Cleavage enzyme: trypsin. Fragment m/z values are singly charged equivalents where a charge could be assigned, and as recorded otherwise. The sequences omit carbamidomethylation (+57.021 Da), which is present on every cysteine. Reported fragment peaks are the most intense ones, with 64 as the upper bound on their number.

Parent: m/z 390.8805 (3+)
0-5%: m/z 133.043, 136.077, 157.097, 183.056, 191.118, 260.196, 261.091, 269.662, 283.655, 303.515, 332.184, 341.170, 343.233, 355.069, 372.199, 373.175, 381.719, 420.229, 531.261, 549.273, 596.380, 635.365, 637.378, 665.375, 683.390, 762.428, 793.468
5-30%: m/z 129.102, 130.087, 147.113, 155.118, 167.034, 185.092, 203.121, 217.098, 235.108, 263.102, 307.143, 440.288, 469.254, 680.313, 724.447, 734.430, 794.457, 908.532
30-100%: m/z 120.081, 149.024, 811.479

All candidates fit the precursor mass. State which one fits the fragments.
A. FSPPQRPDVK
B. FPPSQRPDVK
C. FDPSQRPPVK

Option C.

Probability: 99%
Interpreted peaks:
120.08 → immonium F
129.10 → y1-H2O
130.09 → y1-NH3
147.11 → y1
157.10 → internal PS-CO
185.09 → internal PS
235.11 → a2
263.10 → b2
303.52 → y8^3
343.23 → y3
372.20 → internal SQR
440.29 → y4
469.25 → internal PSQR
724.45 → y6
793.47 → y7-H2O
794.46 → y7-NH3
811.48 → y7
908.53 → y8